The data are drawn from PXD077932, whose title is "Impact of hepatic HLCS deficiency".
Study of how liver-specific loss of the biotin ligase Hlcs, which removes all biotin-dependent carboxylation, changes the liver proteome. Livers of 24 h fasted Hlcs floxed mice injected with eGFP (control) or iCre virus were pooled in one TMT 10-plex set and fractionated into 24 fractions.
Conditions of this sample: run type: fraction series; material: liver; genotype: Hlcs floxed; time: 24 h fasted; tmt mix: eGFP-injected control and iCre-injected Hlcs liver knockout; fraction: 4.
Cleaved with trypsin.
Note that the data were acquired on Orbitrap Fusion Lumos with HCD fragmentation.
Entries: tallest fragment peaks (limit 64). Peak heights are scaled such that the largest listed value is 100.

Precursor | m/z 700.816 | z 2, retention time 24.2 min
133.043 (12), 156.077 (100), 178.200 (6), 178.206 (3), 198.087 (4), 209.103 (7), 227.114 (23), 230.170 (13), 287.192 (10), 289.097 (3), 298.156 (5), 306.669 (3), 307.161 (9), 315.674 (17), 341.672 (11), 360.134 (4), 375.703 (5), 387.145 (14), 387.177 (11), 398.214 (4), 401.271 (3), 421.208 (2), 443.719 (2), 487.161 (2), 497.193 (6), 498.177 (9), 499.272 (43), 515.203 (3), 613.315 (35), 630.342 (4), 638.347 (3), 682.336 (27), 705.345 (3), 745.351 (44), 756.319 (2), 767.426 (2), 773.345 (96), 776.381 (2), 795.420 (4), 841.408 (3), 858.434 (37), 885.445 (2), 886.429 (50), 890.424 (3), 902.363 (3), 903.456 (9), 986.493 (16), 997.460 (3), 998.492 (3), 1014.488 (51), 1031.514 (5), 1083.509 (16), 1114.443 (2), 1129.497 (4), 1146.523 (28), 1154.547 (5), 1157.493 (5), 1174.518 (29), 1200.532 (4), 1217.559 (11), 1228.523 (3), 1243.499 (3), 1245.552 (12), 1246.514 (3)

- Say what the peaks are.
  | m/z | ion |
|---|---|
| 133.043 | C(cam) immonium |
| 156.077 | y1 |
| 209.103 | y2-H2O |
| 227.114 | y2 |
| 230.170 | cleaved tag |
| 287.192 | b1 |
| 289.097 | internal QC[+57.0215] |
| 360.134 | internal QC[+57.0215]A |
| 387.145 | y3 |
| 487.161 | internal PDNC[+57.0215] |
| 497.193 | y4-H2O |
| 498.177 | y4-NH3 |
| 499.272 | b3 |
| 515.203 | y4 |
| 613.315 | b4 |
| 745.351 | a5 |
| 756.319 | b5-NH3 |
| 773.345 | b5 |
| 858.434 | a6 |
| 886.429 | b6 |
| 902.363 | y7 |
| 986.493 | a7 |
| 997.460 | b7-NH3 |
| 1014.488 | b7 |
| 1114.443 | y9 |
| 1146.523 | a8 |
| 1157.493 | b8-NH3 |
| 1174.518 | b8 |
| 1217.559 | a9 |
| 1228.523 | b9-NH3 |
| 1245.552 | b9 |

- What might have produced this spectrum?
  [+229.1629]-GPDNC[+57.0215]IQC[+57.0215]AH, probability 99%